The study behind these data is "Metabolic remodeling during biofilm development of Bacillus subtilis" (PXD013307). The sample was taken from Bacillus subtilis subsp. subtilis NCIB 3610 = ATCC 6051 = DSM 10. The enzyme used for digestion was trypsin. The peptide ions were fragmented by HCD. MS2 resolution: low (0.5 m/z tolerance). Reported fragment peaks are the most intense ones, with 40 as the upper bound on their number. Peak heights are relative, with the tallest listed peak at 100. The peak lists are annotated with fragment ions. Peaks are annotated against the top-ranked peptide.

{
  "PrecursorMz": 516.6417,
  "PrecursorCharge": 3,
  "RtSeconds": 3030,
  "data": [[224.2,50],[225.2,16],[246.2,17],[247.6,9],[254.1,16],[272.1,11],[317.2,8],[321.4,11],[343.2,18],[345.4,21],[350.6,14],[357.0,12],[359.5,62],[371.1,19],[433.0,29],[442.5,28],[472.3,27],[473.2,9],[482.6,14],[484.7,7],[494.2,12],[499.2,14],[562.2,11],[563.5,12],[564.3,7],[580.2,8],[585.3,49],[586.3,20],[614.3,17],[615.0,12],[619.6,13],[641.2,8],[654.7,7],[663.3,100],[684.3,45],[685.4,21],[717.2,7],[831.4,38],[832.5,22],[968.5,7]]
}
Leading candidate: none found
Precursor neutral mass: 1546.903 Da